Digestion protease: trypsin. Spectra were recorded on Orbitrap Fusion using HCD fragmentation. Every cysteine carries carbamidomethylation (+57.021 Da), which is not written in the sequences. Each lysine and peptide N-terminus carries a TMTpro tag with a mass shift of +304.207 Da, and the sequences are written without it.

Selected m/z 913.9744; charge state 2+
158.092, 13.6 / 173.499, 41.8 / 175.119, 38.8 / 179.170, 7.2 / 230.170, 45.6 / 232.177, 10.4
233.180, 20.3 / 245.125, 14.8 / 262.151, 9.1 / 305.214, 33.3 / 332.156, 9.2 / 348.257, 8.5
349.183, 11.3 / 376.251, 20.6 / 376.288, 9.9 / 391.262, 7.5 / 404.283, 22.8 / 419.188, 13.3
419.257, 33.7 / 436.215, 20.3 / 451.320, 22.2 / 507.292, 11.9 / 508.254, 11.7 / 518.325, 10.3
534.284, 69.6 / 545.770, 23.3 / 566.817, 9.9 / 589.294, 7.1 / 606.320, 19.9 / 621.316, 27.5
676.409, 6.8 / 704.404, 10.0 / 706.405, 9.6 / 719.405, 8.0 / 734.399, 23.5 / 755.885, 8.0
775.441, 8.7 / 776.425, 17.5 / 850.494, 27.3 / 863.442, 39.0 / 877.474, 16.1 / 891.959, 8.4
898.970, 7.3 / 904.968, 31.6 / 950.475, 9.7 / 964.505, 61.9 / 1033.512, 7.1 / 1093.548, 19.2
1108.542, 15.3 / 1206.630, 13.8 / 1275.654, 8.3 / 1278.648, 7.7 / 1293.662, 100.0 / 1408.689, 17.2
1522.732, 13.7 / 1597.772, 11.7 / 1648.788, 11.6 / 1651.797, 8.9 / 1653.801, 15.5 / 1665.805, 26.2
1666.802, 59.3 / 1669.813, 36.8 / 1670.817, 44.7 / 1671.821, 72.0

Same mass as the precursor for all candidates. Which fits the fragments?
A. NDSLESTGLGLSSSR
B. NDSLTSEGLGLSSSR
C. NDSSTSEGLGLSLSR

Choice A, NDSLESTGLGLSSSR.

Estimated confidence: 99%
Fragment ions: {"1293.662": "y13", "534.284": "b2", "964.505": "y10", "863.442": "b5", "175.119": "y1", "419.257": "b1", "305.214": "tag ion", "904.968": "precursor-H2O^2+", "621.316": "b3", "734.399": "b4", "436.215": "y4", "606.320": "y6", "1093.548": "y11", "776.425": "y8", "1408.689": "y14", "877.474": "y9", "1108.542": "b8", "245.125": "y2-NH3", "1206.630": "y12", "158.092": "y1-NH3", "419.188": "y4-NH3", "349.183": "y3", "950.475": "b6", "706.405": "a4", "332.156": "y3-NH3", "262.151": "y2", "1275.654": "y13-H2O", "719.405": "y7", "1278.648": "b10", "391.262": "a1", "1033.512": "b7-H2O", "589.294": "y6-NH3"}